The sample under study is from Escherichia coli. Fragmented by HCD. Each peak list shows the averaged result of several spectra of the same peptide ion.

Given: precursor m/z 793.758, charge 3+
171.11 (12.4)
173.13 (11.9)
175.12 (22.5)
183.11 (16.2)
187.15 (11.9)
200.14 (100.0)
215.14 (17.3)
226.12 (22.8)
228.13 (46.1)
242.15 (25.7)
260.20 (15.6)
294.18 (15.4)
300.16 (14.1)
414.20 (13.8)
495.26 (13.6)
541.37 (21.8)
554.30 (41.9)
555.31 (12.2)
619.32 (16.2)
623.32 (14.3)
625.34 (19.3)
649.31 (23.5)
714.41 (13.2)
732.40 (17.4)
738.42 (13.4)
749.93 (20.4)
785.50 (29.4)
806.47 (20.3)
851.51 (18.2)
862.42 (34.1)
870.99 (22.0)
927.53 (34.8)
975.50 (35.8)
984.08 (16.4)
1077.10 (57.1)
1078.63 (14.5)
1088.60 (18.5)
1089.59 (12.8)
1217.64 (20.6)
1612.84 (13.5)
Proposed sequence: ITD[Methyl]AYAENPQIANLLLAPYFK (50%); or ITDAYAE[Methyl]NPQIANLLLAPYFK (40%)
Positional isomers that this scan does not fully resolve.
Peak labels under the best match:
y(4)	554.30
y(5)	625.34
y(7)	851.51
b(2)	215.14
y(2)	294.18
y(9)	1078.63
y(6)	738.42
y(4) iso1	555.31
a(2)	187.15